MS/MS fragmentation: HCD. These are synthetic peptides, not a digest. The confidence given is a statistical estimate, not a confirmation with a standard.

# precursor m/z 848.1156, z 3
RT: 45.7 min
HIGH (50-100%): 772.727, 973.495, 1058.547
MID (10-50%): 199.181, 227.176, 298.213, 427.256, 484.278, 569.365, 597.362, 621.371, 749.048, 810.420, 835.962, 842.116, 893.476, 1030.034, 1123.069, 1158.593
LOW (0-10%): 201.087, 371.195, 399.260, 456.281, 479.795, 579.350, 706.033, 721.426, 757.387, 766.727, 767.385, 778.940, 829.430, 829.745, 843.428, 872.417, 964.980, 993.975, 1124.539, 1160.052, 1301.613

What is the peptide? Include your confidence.
LLAEGIC[+57.0215]DNDTVPSVSSINRIIR (99%)

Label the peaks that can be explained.
973.495: y17(2+), 772.727: y21(3+), 1058.547: y19(2+), 1158.593: y21(2+), 621.371: y11(2+), 597.362: b6, 227.176: b2, 1123.069: y20(2+), 427.256: b4, 893.476: y16(2+), 199.181: a2, 749.048: y20(3+), 842.116: prec-H2O(3+), 1030.034: y18(2+), 298.213: b3, 835.962: y15(2+), 484.278: b5, 810.420: y22(3+), 569.365: a6, 721.426: y13(2+), 757.387: b7, 371.195: internal LAEG, 778.940: y14(2+), 399.260: a4, 201.087: internal AE, 579.350: b6-H2O, 479.795: y8(2+), 1301.613: b12, 964.980: y17-NH3(2+), 872.417: b8, 456.281: a5